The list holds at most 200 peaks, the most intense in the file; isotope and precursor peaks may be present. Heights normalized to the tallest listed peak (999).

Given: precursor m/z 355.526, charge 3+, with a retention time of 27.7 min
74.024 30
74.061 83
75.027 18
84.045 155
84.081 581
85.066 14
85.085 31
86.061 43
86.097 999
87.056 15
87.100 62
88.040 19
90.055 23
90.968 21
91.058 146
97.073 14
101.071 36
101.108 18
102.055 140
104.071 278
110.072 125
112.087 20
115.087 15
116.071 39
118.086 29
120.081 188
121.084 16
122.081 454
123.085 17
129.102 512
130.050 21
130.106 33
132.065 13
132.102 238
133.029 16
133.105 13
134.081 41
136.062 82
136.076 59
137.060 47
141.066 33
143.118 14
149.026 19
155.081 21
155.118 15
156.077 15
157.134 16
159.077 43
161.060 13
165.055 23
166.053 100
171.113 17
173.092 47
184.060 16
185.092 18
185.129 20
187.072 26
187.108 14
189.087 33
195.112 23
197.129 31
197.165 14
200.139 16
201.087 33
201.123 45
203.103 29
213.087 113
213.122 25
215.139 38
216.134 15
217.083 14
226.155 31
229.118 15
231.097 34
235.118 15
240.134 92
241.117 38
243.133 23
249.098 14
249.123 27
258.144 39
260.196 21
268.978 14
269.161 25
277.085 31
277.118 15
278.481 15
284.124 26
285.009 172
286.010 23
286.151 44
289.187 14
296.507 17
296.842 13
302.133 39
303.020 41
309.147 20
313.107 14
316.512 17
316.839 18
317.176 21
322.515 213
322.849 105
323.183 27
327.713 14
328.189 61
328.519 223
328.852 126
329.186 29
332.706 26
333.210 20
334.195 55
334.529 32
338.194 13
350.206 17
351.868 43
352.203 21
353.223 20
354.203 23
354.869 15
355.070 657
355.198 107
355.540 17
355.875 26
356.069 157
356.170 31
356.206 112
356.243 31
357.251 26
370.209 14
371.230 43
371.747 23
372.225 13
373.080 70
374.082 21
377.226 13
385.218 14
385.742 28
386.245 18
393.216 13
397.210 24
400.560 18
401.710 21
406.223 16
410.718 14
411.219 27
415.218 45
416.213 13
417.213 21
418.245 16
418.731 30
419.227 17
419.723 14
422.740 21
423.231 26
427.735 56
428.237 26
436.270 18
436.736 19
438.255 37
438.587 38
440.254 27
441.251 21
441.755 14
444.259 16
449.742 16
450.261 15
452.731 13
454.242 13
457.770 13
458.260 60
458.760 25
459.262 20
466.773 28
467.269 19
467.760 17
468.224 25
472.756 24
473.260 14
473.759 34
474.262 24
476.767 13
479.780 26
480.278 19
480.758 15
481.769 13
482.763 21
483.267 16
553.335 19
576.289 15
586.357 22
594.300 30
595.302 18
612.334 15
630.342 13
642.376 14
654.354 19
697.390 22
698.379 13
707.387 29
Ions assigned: y1 at 166.05; b2 at 258.14; b3 at 371.23; b4 at 458.26; b5 at 586.36; b7²⁺ at 385.74; b8²⁺ at 450.26; y2-CH4SO at 231.10; y2-H2O at 277.09; y3-CH4SO at 302.13; y4-CH4SO at 415.22; y6-CH4SO at 630.34; b2-H2O at 240.13; b2-NH3 at 241.12; b3-H2O at 353.22; b4-H2O at 440.25; b7-NH3²⁺ at 377.23; b8-H2O²⁺ at 441.25; a1 at 101.11; precursor-CH4SO³⁺ at 334.20; imm E-H2O at 84.05; imm K-NH3 at 84.08; imm L/I at 86.10; imm E at 102.06; imm K-NH3 M+1 at 85.09; imm L/I M+1 at 87.10; precursor-CH4SO³⁺ M+1 at 334.53; b7²⁺ M+1 at 386.25; b8-H2O²⁺ M+1 at 441.76; b4 M+1 at 459.26
Peptide matches: {"KELSKIAEM[Oxidation]": "firm"}
Chemical formula: C45H81N11O16S
Monoisotopic mass: 1063.5583 Da
Matched intensity: 27%
Protein match: Toll-like receptor 1 (TLR1, Q15399)
Observed mass: 1063.556 Da

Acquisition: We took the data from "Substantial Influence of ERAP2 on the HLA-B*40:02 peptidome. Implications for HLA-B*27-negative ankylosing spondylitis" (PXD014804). Sample organism: Homo sapiens. Experimental condition: strain: HMy2.C1R transfected with HLA-B*40:02; material: B lymphoblastoid cells; extract: HLA class I-bound peptides (W6/32 immunoaffinity, acid elution). Was there a digestion step? No, the peptides were measured without protease treatment. Instrument and fragmentation method: Q Exactive, HCD.